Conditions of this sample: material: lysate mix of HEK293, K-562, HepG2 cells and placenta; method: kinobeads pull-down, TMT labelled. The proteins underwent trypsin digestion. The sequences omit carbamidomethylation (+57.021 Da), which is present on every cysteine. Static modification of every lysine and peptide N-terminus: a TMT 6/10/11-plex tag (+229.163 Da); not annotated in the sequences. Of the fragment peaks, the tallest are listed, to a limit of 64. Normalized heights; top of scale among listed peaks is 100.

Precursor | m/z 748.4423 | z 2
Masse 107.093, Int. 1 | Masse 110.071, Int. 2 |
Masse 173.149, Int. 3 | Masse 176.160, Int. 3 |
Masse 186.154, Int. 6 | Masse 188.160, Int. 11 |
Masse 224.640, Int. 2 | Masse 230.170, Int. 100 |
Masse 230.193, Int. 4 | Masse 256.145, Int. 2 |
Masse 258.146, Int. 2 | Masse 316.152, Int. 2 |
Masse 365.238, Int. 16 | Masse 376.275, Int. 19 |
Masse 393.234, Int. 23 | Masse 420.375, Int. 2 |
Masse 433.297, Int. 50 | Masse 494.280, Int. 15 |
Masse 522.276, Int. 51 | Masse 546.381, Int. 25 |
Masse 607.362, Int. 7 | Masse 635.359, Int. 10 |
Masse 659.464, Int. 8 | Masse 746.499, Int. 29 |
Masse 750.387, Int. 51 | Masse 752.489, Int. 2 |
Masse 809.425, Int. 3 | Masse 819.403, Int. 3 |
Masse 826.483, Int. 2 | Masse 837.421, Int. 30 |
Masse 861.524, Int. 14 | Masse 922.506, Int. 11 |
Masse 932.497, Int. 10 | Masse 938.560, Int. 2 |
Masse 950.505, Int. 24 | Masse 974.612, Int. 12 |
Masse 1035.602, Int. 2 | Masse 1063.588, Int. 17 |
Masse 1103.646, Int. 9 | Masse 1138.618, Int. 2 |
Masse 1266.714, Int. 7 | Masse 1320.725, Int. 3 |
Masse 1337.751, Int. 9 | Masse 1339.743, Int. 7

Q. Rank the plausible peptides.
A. YEIDSLIGK (0.99)

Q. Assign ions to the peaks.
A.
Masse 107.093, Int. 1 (?) | Masse 110.071, Int. 2 (?) |
Masse 173.149, Int. 3 (?) | Masse 176.160, Int. 3 (?) |
Masse 186.154, Int. 6 (?) | Masse 188.160, Int. 11 (?) |
Masse 224.640, Int. 2 (?) | Masse 230.170, Int. 100 (tag ion) |
Masse 230.193, Int. 4 (?) | Masse 256.145, Int. 2 (?) |
Masse 258.146, Int. 2 (?) | Masse 316.152, Int. 2 (internal IDS) |
Masse 365.238, Int. 16 (a1+) | Masse 376.275, Int. 19 (y1+) |
Masse 393.234, Int. 23 (b1+) | Masse 420.375, Int. 2 (?) |
Masse 433.297, Int. 50 (y2+) | Masse 494.280, Int. 15 (a2+) |
Masse 522.276, Int. 51 (b2+) | Masse 546.381, Int. 25 (y3+) |
Masse 607.362, Int. 7 (a3+) | Masse 635.359, Int. 10 (b3+) |
Masse 659.464, Int. 8 (y4+) | Masse 746.499, Int. 29 (y5+) |
Masse 750.387, Int. 51 (b4+) | Masse 752.489, Int. 2 (?) |
Masse 809.425, Int. 3 (a5+) | Masse 819.403, Int. 3 (b5-H2O+) |
Masse 826.483, Int. 2 (?) | Masse 837.421, Int. 30 (b5+) |
Masse 861.524, Int. 14 (y6+) | Masse 922.506, Int. 11 (a6+) |
Masse 932.497, Int. 10 (b6-H2O+) | Masse 938.560, Int. 2 (?) |
Masse 950.505, Int. 24 (b6+) | Masse 974.612, Int. 12 (y7+) |
Masse 1035.602, Int. 2 (?) | Masse 1063.588, Int. 17 (b7+) |
Masse 1103.646, Int. 9 (y8+) | Masse 1138.618, Int. 2 (?) |
Masse 1266.714, Int. 7 (?) | Masse 1320.725, Int. 3 (?) |
Masse 1337.751, Int. 9 (?) | Masse 1339.743, Int. 7 (?)

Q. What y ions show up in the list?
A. y1, y2, y3, y4, y5, y6, y7 and y8.

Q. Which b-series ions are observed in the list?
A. b1, b2, b3, b4, b5, b6 and b7.

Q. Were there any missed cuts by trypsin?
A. No missed sites.

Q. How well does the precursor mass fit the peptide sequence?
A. Using the theoretical m/z of 748.4422, one obtains an error of +0.1 ppm.